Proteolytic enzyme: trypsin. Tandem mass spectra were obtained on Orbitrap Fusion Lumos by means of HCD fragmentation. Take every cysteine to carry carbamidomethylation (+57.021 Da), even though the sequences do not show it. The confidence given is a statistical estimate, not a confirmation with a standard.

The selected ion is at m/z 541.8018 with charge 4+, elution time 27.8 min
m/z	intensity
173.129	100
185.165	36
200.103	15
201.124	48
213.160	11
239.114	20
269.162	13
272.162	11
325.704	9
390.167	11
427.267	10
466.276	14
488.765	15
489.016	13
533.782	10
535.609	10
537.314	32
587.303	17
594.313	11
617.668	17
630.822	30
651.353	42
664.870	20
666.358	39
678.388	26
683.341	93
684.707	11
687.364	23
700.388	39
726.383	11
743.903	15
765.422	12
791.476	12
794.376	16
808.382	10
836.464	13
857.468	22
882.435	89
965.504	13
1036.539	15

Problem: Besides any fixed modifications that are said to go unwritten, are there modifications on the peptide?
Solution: No, none.

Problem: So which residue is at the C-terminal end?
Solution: Lysine [K].

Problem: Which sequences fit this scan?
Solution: LVTHNLLISHAEAVEAYRK [0.99]

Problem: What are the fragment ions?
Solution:
173.13 → int(VT-CO)
185.17 → a2+
201.12 → int(VT)
213.16 → b2+
239.11 → int(TH)
269.16 → y4++
466.28 → y3+
488.77 → y17++++
489.02 → y17++++ iso1
537.31 → y4+
587.30 → y10++
617.67 → y16+++
630.82 → y11++
651.35 → y17+++
664.87 → b12++
666.36 → y5+
678.39 → b6+
687.36 → y12++
700.39 → b13++
743.90 → y13++
765.42 → y6+
791.48 → b7+
836.46 → y7+
857.47 → y15++
965.50 → y8+
1036.54 → y9+